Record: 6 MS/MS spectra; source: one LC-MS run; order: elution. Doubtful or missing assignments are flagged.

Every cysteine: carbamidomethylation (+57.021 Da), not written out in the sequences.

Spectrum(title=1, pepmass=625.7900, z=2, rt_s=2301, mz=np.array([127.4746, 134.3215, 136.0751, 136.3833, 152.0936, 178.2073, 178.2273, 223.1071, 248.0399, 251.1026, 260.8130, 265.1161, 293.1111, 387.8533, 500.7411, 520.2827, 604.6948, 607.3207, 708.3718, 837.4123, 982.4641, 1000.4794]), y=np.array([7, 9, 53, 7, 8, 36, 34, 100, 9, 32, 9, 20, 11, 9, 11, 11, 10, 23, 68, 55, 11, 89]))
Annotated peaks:
520.2827  y3 +K(+114.04)MK
607.3207  y4 +S
708.3718  y5 +T
837.4123  y6 +E
1000.4794  y7 +Y
500.7411  y7++
251.1026  b2 +SY
982.4641  y7-H2O
223.1071  a2
265.1161  int(YE-CO)
293.1111  int(YE)
136.0751  immonium Y
Peptide: SYYETSK(+114.04)MK
Match confidence: 80%
Also possible: SYYETSKMK(+114.04) - 20%
Positional isomers that this scan does not fully resolve.
From protein: Melanoma-associated antigen D2 (MAGED2, Q9UNF1)

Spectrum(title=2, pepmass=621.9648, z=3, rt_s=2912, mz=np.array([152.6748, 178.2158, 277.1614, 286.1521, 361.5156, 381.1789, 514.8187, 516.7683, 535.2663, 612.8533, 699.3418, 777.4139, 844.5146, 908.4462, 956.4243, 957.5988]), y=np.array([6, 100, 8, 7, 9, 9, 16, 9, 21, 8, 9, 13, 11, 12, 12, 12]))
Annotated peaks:
535.2663  y4
908.4462  y6 +MK(+114.04)
699.3418  b6
Peptide: GQREEVEQMK(+114.04)SCLR
Match confidence: 90%
Formula: C73H126N26O27S2
Intensity explained: 17%
From protein: Hsp70-binding protein 1 (HSPBP1, Q9NZL4)

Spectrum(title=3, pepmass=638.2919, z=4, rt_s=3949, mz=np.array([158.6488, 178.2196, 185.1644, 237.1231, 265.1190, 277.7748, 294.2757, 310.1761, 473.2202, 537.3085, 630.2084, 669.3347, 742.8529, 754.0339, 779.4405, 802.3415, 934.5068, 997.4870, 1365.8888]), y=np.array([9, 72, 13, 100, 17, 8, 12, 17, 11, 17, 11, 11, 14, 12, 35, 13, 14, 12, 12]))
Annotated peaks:
310.1761  y2 +YK
537.3085  y4 +NI
779.4405  y5 +K(+114.04)
742.8529  y11++
265.1190  b2 +TY
237.1231  a2
Peptide: TYDATTHFETTCDDIK(+114.04)NIYK
Match confidence: 90%
Formula: C110H164N28O40S
Intensity explained: 49%
From protein: Rab GDP dissociation inhibitor beta (GDI2, P50395)

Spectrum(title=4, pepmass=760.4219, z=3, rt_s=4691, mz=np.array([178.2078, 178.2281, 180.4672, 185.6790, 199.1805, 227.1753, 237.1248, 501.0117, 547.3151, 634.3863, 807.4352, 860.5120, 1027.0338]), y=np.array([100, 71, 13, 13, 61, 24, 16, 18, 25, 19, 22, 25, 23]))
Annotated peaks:
547.3151  y5
860.5120  y8 +SLI
1027.0338  y17++
227.1753  b2 +LI
199.1805  a2
Peptide: LITYLDQTTQK(+114.04)SLIATVEK
Match confidence: 60%

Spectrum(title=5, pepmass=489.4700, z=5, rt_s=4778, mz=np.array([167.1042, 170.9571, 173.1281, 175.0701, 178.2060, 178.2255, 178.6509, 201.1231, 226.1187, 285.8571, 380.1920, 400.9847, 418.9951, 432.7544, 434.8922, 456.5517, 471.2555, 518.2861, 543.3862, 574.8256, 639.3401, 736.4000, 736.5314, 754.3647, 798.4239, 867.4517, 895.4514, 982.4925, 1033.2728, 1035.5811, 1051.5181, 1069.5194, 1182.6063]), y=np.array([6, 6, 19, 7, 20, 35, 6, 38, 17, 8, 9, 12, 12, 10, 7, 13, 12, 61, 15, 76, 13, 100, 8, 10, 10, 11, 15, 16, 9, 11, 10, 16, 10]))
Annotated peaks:
639.3401  y4
736.4000  y5 +P
432.7544  y6++ +K
518.2861  y8++ +GN
574.8256  y9++ +L
201.1231  b2 +LS
867.4517  b8
1182.6063  b11 +IDS
173.1281  a2
175.0701  int(SS)
380.1920  int(IHE)
Peptide: LSSSIIHEIDSILGNKPYSK(+114.04)K
Match confidence: 60%
Also possible: LSSSIIHEIDSILGNKPYSKK(+114.04) - 25%
Positional isomers that this scan does not fully resolve.
From protein: Voltage-gated potassium channel subunit beta-2 (KCNAB2, Q13303)

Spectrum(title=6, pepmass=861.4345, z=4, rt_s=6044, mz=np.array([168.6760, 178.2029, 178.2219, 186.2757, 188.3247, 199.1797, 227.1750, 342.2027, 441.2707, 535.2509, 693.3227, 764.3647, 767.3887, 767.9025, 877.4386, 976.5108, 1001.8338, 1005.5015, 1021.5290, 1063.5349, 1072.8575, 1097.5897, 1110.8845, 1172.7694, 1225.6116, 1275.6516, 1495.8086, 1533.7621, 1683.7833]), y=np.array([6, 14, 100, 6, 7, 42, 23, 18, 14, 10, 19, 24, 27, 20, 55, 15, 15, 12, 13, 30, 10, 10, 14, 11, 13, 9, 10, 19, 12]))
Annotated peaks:
535.2509  y4
693.3227  y6 +SA
764.3647  y7 +A
877.4386  y8 +L
976.5108  y9 +V
1063.5349  y10 +S
1533.7621  y13 +PMK(+114.04)
767.3887  y13++
1072.8575  y29+++
227.1750  b2 +LL
342.2027  b3 +D
441.2707  b4 +V
1021.5290  b10
199.1797  a2
Peptide: LLDVLSGHEGPISGLCFNPMK(+114.04)SVLASASWDK
Match confidence: 90%
Formula: C152H240N40O47S2
Intensity explained: 55%
From protein: Periodic tryptophan protein 2 homolog (PWP2, Q15269)

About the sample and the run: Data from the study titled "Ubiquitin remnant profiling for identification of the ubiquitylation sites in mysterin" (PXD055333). The specimen is from Homo sapiens. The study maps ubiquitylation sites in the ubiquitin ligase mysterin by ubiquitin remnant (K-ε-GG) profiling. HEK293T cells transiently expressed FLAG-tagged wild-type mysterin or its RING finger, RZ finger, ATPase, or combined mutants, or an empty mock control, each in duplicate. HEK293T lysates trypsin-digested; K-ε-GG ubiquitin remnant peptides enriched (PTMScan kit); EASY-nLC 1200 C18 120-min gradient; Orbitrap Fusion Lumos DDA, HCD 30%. Proteins were cut into peptides with trypsin. Instrument used: Orbitrap Fusion Lumos. Fragmentation used: HCD.